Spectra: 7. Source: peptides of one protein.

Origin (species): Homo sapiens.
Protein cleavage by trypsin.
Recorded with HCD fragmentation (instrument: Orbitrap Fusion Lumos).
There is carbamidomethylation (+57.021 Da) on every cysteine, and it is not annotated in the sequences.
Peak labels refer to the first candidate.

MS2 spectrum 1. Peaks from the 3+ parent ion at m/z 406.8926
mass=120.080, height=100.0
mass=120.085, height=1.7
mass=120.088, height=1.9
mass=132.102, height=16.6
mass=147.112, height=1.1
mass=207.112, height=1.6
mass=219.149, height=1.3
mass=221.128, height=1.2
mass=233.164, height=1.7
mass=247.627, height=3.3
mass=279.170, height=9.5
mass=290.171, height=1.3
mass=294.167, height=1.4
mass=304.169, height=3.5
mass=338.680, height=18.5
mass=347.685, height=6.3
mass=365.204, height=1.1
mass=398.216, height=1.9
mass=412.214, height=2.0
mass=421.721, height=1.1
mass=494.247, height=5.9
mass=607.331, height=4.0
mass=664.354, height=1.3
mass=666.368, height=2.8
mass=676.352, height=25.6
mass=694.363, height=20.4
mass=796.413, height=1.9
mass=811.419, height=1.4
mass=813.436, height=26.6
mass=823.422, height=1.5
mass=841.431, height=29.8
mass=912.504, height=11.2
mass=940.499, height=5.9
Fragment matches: F immonium (120.08) | b7 (841.43) | a7 (813.44) | b6-H2O (676.35) | b6 (694.36) | b6-H2O++ (338.68) | y1 (132.10) | a8 (912.50) | y2 (279.17) | b6++ (347.69) | b4 (494.25) | b8 (940.50) | b5 (607.33) | b5++ (304.17) | b4++ (247.63) | a6 (666.37) | b7-H2O++ (412.21) | b7-H2O (823.42) | b2 (294.17) | b3 (365.20)
Assignment: RHAELSFVFL (prob. 0.99)

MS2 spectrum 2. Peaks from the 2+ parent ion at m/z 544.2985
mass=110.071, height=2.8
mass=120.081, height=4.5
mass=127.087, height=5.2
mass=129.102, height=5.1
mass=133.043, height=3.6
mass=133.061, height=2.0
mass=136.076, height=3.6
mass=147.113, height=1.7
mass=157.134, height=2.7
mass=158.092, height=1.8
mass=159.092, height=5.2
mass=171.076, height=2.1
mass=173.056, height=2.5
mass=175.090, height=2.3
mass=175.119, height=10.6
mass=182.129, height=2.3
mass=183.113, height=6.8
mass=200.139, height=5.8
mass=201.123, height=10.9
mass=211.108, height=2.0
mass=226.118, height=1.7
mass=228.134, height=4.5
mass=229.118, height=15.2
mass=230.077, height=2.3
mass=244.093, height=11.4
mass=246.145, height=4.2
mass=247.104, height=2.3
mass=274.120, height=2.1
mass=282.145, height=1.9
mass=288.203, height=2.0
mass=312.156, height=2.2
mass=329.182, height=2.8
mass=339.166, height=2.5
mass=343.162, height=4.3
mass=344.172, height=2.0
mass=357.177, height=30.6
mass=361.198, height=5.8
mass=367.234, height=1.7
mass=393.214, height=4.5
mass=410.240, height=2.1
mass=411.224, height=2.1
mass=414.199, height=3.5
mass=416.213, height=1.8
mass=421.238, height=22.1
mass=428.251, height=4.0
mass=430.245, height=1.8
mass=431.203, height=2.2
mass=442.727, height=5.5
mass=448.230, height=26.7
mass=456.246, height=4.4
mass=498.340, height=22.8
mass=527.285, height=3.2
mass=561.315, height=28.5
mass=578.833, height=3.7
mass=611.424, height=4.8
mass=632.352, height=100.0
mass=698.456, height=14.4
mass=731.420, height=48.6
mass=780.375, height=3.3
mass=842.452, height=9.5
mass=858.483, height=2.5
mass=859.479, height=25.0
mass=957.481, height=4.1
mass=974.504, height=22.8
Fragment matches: y5 (632.35) | y6 (731.42) | b3 (357.18) | y4 (561.32) | y3 (448.23) | y7 (859.48) | y8 (974.50) | y7-H2O++ (421.24) | b2 (229.12) | int. DQ (244.09) | a2 (201.12) | y1 (175.12) | y7-NH3 (842.45) | int. QV-CO (200.14) | y2 (361.20) | W immonium (159.09) | int. QV (228.13) | b4 (456.25) | int. DQV (343.16) | y8-NH3 (957.48) | a4 (428.25) | int. DQVA (414.20) | b5 (527.29) | a3 (329.18) | b3-H2O (339.17) | y3-NH3 (431.20) | int. SW (274.12) | b2-H2O (211.11) | y2-NH3 (344.17) | y7++ (430.25) | y1-NH3 (158.09)
Assignment: LDQVALSWR (prob. 0.99)

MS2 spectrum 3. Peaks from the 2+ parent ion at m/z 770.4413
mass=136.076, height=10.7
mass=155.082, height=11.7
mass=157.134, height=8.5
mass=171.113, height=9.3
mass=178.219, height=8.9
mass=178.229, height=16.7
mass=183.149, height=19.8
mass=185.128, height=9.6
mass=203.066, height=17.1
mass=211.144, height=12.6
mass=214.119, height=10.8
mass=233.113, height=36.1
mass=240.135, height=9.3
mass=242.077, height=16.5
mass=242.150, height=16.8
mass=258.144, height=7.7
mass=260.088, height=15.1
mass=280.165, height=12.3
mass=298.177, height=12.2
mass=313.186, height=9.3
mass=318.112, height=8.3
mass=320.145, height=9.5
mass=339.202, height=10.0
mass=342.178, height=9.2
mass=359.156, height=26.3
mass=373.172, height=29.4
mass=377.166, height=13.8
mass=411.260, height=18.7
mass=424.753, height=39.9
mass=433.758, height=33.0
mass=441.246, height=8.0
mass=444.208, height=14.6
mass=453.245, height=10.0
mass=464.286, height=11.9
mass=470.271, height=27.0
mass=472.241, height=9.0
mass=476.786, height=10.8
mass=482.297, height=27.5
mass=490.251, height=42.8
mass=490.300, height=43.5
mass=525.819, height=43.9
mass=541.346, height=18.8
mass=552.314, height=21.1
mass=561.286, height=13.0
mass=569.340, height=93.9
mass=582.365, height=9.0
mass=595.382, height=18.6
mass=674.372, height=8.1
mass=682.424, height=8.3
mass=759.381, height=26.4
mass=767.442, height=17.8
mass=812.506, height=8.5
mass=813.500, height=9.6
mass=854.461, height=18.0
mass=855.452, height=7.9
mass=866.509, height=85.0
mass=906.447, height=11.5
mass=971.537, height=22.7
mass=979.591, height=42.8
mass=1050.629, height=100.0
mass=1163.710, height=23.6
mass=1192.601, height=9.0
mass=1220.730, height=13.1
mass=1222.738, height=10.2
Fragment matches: b10 (1050.63) | b5 (569.34) | b8 (866.51) | b10++ (525.82) | b9++ (490.30) | y5 (490.25) | b9 (979.59) | b8-H2O++ (424.75) | y2 (233.11) | b8++ (433.76) | int. LGSD (373.17) | int. PTVLA (482.30) | b4 (470.27) | y4-H2O (359.16) | b11 (1163.71) | y10 (971.54) | b5-NH3 (552.31) | a5 (541.35) | int. PTVL (411.26) | int. PTVLAL (595.38) | b7 (767.44) | int. SD (203.07) | int. ALG (242.15) | int. GSD-H2O (242.08) | int. GSD (260.09) | y4 (377.17) | b12 (1220.73) | y6 (561.29) | int. VPT-H2O (280.17) | int. VPT (298.18) | int. NV (214.12) | b4-NH3 (453.25) | int. LA (185.13) | y3 (320.15) | int. LG (171.11) | int. NVV (313.19) | b2-NH3 (240.14) | int. QNV (342.18) | b11++ (582.37) | y5-H2O (472.24) | int. LA-CO (157.13) | y7 (674.37) | int. QNVV (441.25) | int. LGS (258.14)
Assignment: KQNVVPTVLALGSDV (prob. 0.99)

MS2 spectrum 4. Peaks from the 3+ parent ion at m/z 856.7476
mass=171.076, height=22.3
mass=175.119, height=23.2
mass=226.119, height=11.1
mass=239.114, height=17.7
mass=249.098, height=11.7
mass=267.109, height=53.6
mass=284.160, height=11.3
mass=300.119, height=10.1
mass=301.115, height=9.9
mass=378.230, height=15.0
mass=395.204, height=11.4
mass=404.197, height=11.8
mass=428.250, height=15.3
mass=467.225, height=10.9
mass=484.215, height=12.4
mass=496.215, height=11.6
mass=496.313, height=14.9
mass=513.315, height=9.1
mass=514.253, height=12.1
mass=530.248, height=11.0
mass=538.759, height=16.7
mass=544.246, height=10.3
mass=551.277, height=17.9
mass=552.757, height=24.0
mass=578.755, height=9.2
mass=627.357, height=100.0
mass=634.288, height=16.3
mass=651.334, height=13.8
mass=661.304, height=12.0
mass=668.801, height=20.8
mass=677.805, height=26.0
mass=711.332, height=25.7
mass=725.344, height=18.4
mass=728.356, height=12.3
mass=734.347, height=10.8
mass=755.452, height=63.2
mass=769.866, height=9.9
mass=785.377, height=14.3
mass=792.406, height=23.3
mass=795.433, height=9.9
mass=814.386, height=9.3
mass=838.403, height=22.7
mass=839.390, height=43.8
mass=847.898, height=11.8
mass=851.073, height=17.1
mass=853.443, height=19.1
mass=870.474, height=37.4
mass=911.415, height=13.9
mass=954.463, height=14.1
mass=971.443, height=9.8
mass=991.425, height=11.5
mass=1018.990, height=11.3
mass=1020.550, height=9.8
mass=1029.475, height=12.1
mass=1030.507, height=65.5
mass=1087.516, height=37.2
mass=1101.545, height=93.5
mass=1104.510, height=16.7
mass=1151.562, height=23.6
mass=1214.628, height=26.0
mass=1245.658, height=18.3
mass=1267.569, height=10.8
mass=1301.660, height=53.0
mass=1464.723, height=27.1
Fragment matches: y5 (627.36) | y9 (1101.55) | y8 (1030.51) | y6 (755.45) | b2 (267.11) | y11 (1301.66) | y7 (870.47) | y18++ (1087.52) | y12 (1464.72) | y10 (1214.63) | b11++ (677.81) | b9++ (552.76) | y19++ (1151.56) | y1 (175.12) | b11-H2O++ (668.80) | b12-H2O++ (725.34) | y9++ (551.28) | a2 (239.11) | prec-NH3+++ (851.07) | b9 (1104.51) | b10++ (634.29) | y6++ (378.23) | y16++ (954.46) | y11++ (651.33) | b4-H2O (514.25) | b5 (661.30) | b2-H2O (249.10) | b8++ (496.22) | b8 (991.43) | b3 (395.20) | y17++ (1018.99) | int. PQ (226.12) | b12++ (734.35) | b10 (1267.57) | b9-NH3++ (544.25) | b13++ (769.87) | b16++ (971.44)
Assignment: HEKHESENLYSIACDKPQQVR (prob. 0.99)

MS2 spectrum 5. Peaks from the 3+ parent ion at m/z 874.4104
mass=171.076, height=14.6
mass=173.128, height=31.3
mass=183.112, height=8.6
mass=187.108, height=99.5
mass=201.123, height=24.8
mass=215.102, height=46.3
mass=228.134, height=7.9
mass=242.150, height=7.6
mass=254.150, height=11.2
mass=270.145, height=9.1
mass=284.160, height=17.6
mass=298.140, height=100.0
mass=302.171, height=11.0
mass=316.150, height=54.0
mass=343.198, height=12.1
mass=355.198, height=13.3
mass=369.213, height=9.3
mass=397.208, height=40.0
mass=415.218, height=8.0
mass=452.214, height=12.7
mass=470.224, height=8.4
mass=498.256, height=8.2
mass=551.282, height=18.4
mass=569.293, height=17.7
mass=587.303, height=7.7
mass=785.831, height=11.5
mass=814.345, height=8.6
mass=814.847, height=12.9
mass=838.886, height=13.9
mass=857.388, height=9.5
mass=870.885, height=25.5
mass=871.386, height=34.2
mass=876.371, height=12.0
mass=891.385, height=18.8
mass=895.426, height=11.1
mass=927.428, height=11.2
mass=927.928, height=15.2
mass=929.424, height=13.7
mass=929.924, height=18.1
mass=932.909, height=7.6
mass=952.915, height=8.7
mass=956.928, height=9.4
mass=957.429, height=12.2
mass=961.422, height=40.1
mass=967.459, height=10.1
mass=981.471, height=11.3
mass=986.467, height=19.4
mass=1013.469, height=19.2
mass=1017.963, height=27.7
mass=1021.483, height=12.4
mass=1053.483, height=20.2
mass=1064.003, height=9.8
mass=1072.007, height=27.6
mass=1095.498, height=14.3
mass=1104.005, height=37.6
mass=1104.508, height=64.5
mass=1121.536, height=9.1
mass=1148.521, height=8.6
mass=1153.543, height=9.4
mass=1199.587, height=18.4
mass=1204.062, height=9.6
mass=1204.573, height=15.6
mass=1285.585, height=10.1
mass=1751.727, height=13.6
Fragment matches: b3-H2O (298.14) | a2 (187.11) | y19++ M+1 (1104.51) | b3 (316.15) | b2 (215.10) | y16++ (961.42) | b4-H2O (397.21) | y19++ (1104.01) | int. VT-CO (173.13) | y17++ (1017.96) | y19-CH4SO++ (1072.01) | int. VT (201.12) | y18++ (1053.48) | y7 (891.39) | y16-CH4SO++ M+1 (929.92) | b6-H2O (569.29) | int. TVT-H2O (284.16) | y21++ M+1 (1204.57) | y19-NH3++ (1095.50) | y16-CH4SO++ (929.42) | y14 (1751.73) | y18-CH4SO++ (1021.48) | int. TAIG (343.20) | y14++ (876.37) | int. TVT (302.17) | y10 (1285.59) | y21++ (1204.06) | y20++ (1153.54) | y20-CH4SO++ (1121.54) | y16-NH3++ (952.92) | int. VT-H2O (183.11) | y9 (1148.52) | b5-H2O (498.26) | b4 (415.22) | int. NL (228.13) | b6 (587.30) | int. AIG (242.15) | y15++ (932.91)
Assignment: DVTVTAIGIGDM(ox)FHEKHESENLY (prob. 0.98)

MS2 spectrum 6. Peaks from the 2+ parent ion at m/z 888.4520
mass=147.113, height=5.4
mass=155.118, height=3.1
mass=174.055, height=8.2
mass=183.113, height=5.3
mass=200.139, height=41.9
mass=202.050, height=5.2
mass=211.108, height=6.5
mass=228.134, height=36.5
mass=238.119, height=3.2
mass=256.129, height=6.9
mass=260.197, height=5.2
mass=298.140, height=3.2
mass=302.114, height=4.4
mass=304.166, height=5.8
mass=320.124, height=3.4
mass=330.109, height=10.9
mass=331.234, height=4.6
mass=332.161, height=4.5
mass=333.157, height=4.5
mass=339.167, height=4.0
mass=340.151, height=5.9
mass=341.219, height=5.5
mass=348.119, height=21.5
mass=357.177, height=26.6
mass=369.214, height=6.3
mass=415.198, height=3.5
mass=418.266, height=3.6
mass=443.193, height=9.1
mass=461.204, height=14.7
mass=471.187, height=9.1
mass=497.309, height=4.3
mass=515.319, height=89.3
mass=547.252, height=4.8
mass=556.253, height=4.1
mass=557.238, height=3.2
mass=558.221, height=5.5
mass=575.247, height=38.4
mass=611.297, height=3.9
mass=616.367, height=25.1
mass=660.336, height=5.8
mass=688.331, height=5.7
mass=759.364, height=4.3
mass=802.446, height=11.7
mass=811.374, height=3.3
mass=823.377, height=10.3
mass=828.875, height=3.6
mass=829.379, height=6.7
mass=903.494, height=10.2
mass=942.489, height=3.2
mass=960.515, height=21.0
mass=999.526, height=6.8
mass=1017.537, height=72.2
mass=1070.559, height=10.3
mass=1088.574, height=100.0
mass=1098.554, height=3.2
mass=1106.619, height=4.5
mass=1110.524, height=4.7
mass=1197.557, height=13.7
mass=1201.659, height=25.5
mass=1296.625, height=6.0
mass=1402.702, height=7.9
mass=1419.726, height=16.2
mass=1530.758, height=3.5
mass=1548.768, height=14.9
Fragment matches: y11 (1088.57) | y5 (515.32) | y10 (1017.54) | a2 (200.14) | b4 (575.25) | b2 (228.13) | b3 (357.18) | y12 (1201.66) | y6 (616.37) | int. EW(diox) (348.12) | y9 (960.52) | y13 (1419.73) | y14 (1548.77) | int. LEW(diox) (461.20) | y7 (802.45) | int. EW(diox)-H2O (330.11) | y11-H2O (1070.56) | y8 (903.49) | int. LEW(diox)-H2O (443.19) | y13-NH3 (1402.70) | int. PSA (256.13) | y10-H2O (999.53) | b2-NH3 (211.11) | int. PSAL (369.21) | b3-NH3 (340.15) | int. W(diox)I-CO (304.17) | a5 (660.34) | b5 (688.33) | b4-NH3 (558.22) | y1 (147.11) | y2 (260.20) | a4 (547.25) | y3 (331.23) | int. W(diox)I (332.16) | y5-H2O (497.31) | b6 (759.36) | b3-H2O (339.17) | y4 (418.27) | y14-H2O (1530.76) | int. EW(diox)-CO (320.12) | b4-H2O (557.24) | int. PSA-H2O (238.12)
Assignment: NLEW(diox)IAGGTWTPSALK (prob. 0.90)

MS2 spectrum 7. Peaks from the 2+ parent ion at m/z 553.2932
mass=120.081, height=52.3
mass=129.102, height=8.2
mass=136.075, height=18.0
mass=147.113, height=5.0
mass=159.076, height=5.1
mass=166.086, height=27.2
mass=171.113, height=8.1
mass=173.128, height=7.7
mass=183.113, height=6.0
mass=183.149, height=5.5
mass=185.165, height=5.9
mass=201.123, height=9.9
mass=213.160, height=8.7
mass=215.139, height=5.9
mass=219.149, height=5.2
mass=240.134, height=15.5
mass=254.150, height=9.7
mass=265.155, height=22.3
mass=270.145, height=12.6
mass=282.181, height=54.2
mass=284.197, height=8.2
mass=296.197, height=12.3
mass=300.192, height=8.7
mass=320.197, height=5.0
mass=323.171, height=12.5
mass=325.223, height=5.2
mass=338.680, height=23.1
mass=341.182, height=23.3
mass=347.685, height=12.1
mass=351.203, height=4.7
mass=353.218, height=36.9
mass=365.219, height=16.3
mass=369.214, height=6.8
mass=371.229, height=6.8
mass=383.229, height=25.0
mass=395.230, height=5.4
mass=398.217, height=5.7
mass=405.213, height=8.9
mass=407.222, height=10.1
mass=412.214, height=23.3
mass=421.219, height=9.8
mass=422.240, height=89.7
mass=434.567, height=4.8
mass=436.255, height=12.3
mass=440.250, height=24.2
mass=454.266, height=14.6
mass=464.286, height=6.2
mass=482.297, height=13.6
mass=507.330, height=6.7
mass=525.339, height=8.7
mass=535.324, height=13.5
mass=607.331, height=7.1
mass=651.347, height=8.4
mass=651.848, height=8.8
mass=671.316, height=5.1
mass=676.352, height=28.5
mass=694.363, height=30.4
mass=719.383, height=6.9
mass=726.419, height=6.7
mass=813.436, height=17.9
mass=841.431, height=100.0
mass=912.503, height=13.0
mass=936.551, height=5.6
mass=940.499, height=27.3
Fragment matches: b7 (841.43) | F immonium (120.08) | b6 (694.36) | b6-H2O (676.35) | b8 (940.50) | y1 (166.09) | b7-H2O++ (412.21) | b6-H2O++ (338.68) | y2 (265.16) | a7 (813.44) | a8 (912.50) | b6++ (347.69) | b7++ (421.22) | b5 (607.33)
Assignment: RHAELSFVF (prob. 0.95)

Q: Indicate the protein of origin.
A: Collagen alpha-2(VI) chain (COL6A2, P12110).

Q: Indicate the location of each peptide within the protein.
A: LDQVALSWR (87-95), NLEWIAGGTWTPSALK (693-708), DVTVTAIGIGDMFHEKHESENLY (751-773), HEKHESENLYSIACDKPQQVR (764-784), RHAELSFVF (938-946), RHAELSFVFL (938-947), KQNVVPTVLALGSDV (966-980).

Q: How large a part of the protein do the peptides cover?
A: Covered residues: 84/1019 (8%).